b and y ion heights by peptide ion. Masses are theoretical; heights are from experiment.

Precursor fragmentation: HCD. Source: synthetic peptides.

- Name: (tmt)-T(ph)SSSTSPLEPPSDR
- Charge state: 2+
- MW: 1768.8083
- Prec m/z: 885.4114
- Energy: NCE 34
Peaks
* (175.119, 31) "y1"
* (290.146, 2) "y2"
* (377.178, 1) "y3"
* (411.184, 12) "b1"
* (474.231, 5) "y4"
* (498.216, 2) "b2"
* (571.283, 100) "y5"
* (585.248, 1) "b3"
* (700.326, 3) "y6"
* (813.410, 2) "y7"
* (860.360, 2) "b6"
* (910.463, 10) "y8"
* (997.495, 4) "y9"
* (1098.543, 2) "y10"
* (1185.575, 3) "y11"
* (1199.539, 8) "b9"
* (1272.607, 3) "y12"
* (1359.639, 7) "y13"
$$$$

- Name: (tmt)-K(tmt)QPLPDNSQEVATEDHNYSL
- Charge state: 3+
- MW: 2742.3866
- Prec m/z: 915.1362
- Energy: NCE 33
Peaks
* (110.071, 40) "immonium H"
* (219.134, 2) "y2"
* (294.218, 5) "b1^2"
* (358.247, 33) "b2^2"
* (406.773, 14) "b3^2"
* (463.315, 100) "b4^2"
* (511.842, 2) "b5^2"
* (569.355, 52) "b6^2"
* (587.428, 9) "b1"
* (626.377, 14) "b7^2"
* (633.299, 8) "y5"
* (669.893, 11) "b8^2"
* (715.487, 13) "b2"
* (733.922, 17) "b9^2"
* (748.326, 4) "y6"
* (798.443, 46) "b10^2"
* (847.978, 24) "b11^2"
* (883.496, 16) "b12^2"
* (925.624, 13) "b4"
* (934.020, 4) "b13^2"
* (978.416, 3) "y8"
* (998.541, 5) "b14^2"
* (1049.453, 4) "y9"
* (1056.055, 25) "b15^2"
* (1124.584, 2) "b16^2"
* (1137.703, 2) "b6"
* (1148.522, 2) "y10"
* (1277.564, 1) "y11"
$$$$

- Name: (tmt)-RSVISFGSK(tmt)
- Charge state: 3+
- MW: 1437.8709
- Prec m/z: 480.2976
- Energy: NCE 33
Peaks
* (193.639, 4) "b1^2"
* (232.158, 4) "y2^2"
* (237.155, 11) "b2^2"
* (286.690, 13) "b3^2"
* (334.202, 4) "y4^2"
* (343.232, 14) "b4^2"
* (376.276, 27) "y1"
* (386.271, 2) "b1"
* (386.748, 31) "b5^2"
* (460.282, 25) "b6^2"
* (463.308, 33) "y2"
* (488.793, 21) "b7^2"
* (520.329, 100) "y3"
* (532.309, 7) "b8^2"
* (572.372, 4) "b3"
* (667.398, 24) "y4"
* (685.456, 7) "b4"
* (754.430, 30) "y5"
* (772.488, 10) "b5"
* (867.514, 2) "y6"
* (919.556, 2) "b6"
* (966.582, 2) "y7"
* (976.578, 2) "b7"
* (1053.614, 1) "y8"
* (1063.610, 1) "b8"
$$$$

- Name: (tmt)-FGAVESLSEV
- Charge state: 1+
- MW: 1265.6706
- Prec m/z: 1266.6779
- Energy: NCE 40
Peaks
* (377.239, 35) "b1"
* (434.260, 72) "b2"
* (505.297, 100) "b3"
* (604.366, 31) "b4"
* (733.408, 37) "b5"
* (820.440, 15) "b6"
* (933.524, 2) "b7"
* (1020.556, 1) "b8"
$$$$

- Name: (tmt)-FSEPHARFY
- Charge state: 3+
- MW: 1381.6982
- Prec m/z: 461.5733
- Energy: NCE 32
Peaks
* (182.081, 37) "y1"
* (329.150, 6) "y2"
* (347.177, 29) "y5^2"
* (377.239, 12) "b1"
* (395.703, 30) "y6^2"
* (464.271, 30) "b2"
* (485.251, 6) "y3"
* (527.785, 4) "b7^2"
* (556.288, 69) "y4"
* (593.313, 100) "b3"
* (690.366, 14) "b4"
* (693.347, 49) "y5"
* (790.399, 18) "y6"
$$$$

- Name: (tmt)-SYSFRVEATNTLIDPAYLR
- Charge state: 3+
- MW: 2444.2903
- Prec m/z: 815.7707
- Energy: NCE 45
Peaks
* (175.119, 34) "y1"
* (288.203, 4) "y2"
* (317.202, 9) "b1"
* (435.737, 3) "b5^2"
* (451.266, 3) "y3"
* (480.266, 7) "b2"
* (522.303, 3) "y4"
* (549.793, 4) "b7^2"
* (567.298, 15) "b3"
* (585.311, 4) "b8^2"
* (619.356, 100) "y5"
* (635.835, 2) "b9^2"
* (692.857, 13) "b10^2"
* (714.366, 6) "b4"
* (734.383, 6) "y6"
* (743.380, 11) "b11^2"
* (799.922, 4) "b12^2"
* (847.467, 2) "y7"
* (870.467, 1) "b5"
* (913.978, 5) "b14^2"
* (960.551, 1) "y8"
* (1061.599, 1) "y9"
* (1098.578, 2) "b7"
* (1384.706, 1) "b10"
* (1485.754, 1) "b11"
$$$$

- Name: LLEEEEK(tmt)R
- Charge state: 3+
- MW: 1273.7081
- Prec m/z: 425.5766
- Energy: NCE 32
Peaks
* (175.119, 12) "y1"
* (227.175, 4) "b2"
* (266.692, 15) "y2^2"
* (331.213, 4) "y3^2"
* (395.735, 8) "y4^2"
* (460.256, 18) "y5^2"
* (524.777, 100) "y6^2"
* (581.319, 73) "y7^2"
$$$$

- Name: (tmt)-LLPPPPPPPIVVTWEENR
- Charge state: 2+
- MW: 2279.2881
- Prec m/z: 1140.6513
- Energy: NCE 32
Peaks
* (175.119, 1) "y1"
* (289.162, 3) "y2"
* (343.254, 45) "b1"
* (418.204, 2) "y3"
* (456.338, 100) "b2"
* (553.391, 16) "b3"
* (621.828, 2) "y10^2"
* (650.444, 2) "b4"
* (670.354, 16) "y11^2"
* (718.880, 38) "y12^2"
* (767.407, 39) "y13^2"
* (815.933, 62) "y14^2"
* (834.374, 2) "y6"
* (864.459, 25) "y15^2"
* (912.986, 40) "y16^2"
* (933.442, 1) "y7"
* (1032.511, 1) "y8"
* (1242.648, 2) "y10"
* (1339.700, 3) "y11"
* (1436.753, 5) "y12"
* (1533.806, 4) "y13"
* (1630.859, 6) "y14"
* (1727.911, 6) "y15"
* (1824.964, 10) "y16"
$$$$

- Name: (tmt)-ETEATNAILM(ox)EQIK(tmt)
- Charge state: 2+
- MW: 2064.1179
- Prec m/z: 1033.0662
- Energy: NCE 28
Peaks
* (359.213, 41) "b1"
* (376.276, 100) "y1"
* (460.260, 18) "b2"
* (489.360, 34) "y2"
* (589.303, 48) "b3"
* (617.418, 34) "y3"
* (660.340, 37) "b4"
* (746.461, 25) "y4"
* (761.388, 30) "b5"
* (875.431, 24) "b6"
* (893.496, 17) "y5"
* (946.468, 46) "b7"
* (1006.580, 29) "y6"
* (1059.552, 54) "b8"
* (1119.665, 10) "y7"
* (1172.636, 24) "b9"
* (1190.702, 5) "y8"
* (1304.745, 6) "y9"
* (1319.671, 4) "b10"
* (1405.792, 6) "y10"
* (1448.714, 4) "b11"
* (1476.829, 4) "y11"
* (1576.773, 2) "b12"
* (1689.857, 4) "b13"
* (1706.920, 2) "y13"
$$$$

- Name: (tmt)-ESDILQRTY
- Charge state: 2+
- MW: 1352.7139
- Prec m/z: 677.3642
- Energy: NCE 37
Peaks
* (182.081, 7) "y1"
* (283.129, 10) "y2"
* (359.213, 18) "b1"
* (439.230, 6) "y3"
* (446.245, 5) "b2"
* (536.303, 18) "b7^2"
* (561.272, 100) "b3"
* (567.289, 6) "y4"
* (586.827, 4) "b8^2"
* (674.356, 52) "b4"
* (680.373, 6) "y5"
* (787.440, 28) "b5"
* (793.457, 32) "y6"
* (908.484, 2) "y7"
* (915.498, 9) "b6"
* (995.516, 11) "y8"
$$$$